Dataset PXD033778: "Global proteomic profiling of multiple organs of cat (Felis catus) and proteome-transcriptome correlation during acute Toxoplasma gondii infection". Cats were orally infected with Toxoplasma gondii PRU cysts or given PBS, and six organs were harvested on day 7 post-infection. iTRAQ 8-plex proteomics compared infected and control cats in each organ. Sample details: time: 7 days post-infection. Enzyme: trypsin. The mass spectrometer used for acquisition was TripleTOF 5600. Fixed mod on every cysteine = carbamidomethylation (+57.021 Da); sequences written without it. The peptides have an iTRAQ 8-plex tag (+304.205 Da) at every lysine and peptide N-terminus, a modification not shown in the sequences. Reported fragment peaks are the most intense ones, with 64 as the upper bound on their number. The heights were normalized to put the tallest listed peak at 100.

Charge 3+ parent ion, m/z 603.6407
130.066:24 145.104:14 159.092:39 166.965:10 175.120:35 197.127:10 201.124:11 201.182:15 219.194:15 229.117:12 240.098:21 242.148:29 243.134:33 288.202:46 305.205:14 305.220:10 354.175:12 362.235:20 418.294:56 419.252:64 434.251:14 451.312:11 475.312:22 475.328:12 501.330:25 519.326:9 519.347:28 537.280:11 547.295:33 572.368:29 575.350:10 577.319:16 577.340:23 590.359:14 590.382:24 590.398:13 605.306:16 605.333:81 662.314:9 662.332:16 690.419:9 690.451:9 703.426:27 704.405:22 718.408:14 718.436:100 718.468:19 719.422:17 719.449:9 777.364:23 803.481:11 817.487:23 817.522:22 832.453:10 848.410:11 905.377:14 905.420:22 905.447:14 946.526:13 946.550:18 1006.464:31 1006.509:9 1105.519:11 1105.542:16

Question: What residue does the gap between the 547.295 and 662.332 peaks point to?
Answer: The gap is 115.037, which matches aspartate (D), residue mass 115.027.

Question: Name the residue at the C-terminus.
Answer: Arginine (R)

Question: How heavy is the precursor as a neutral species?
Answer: 1807.900 Da, the result of (m/z minus 1.00728) times 3.

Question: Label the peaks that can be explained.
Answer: [(605.33, "b2"), (419.25, "b1"), (288.20, "y2"), (159.09, "immonium W"), (175.12, "y1"), (547.30, "y4"), (1006.46, "y9"), (577.34, "a2"), (777.36, "y6"), (905.42, "y8"), (704.41, "b3"), (1105.54, "y10"), (662.33, "y5"), (803.48, "b4")]

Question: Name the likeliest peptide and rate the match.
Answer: NWVVTGADDMQIR (near certain, 99%)

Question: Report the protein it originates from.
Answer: Coatomer subunit beta' (COPB2, A0ABI7XSD1), residues 70 to 82.

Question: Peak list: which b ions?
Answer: b1, b2, b3 and b4.

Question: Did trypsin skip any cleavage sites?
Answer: Missed sites: 0.

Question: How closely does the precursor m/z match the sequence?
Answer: Error -10.5 ppm vs. calculated m/z 603.6471.